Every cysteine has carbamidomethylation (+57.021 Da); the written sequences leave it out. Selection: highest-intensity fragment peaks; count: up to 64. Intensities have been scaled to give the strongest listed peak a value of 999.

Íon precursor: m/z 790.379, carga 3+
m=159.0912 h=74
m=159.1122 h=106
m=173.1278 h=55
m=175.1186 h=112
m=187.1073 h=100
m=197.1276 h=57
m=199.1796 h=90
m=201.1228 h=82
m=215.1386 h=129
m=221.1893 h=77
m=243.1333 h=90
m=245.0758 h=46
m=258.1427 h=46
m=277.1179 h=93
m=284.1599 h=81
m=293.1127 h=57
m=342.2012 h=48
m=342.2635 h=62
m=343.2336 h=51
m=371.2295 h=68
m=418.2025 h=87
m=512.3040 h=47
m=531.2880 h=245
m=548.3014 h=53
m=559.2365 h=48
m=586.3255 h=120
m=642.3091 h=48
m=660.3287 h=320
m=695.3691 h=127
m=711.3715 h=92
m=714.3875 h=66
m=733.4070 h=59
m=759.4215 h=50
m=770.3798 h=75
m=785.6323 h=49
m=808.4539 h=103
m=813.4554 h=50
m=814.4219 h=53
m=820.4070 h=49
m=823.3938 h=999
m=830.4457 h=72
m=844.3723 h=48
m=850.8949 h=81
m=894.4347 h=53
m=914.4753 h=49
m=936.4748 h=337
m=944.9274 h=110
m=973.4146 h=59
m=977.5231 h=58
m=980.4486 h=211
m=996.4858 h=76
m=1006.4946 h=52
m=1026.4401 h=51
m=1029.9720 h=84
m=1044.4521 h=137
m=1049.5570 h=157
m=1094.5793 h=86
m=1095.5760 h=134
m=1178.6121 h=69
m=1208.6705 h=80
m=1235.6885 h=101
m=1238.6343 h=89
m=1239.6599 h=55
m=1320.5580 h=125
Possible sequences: {"SVDEQGVEEAFELLYEINER": 0.99}
Mods: none | Explained intensity: 52% | Bond coverage: 13 of 19 | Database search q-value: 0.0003 | Order not shown by the fragments: S1-V2, D3-Q5, G6-E8, N18-E19
Labelled peaks: 823.3938 y6; 936.4748 y7; 660.3287 y5; 531.2880 y4; 1049.5570 y8; 1044.4521 b10; 215.1386 internal EL-CO; 1320.5580 b12; 175.1186 y1; 159.1122 a2; 187.1073 b2; 277.1179 internal FE; 243.1333 internal EL; 418.2025 y3; 1178.6121 y9; 973.4146 b9; 293.1127 internal YE; 1026.4401 b10-H2O; 844.3723 b8; 559.2365 b5; 642.3091 y5-H2O; 245.0758 internal DE

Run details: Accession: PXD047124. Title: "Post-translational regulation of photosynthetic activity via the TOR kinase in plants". Species of origin: Nicotiana benthamiana. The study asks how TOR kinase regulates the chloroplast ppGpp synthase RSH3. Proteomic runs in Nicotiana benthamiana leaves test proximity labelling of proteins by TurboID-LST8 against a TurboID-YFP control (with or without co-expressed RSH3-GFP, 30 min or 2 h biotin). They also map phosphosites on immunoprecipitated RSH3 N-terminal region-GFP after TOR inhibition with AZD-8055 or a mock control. Recorded for this sample: material: leaf; treatment: vehicle (DMSO). The protease here was trypsin. The instrument in this experiment was Q Exactive; ions were fragmented by HCD.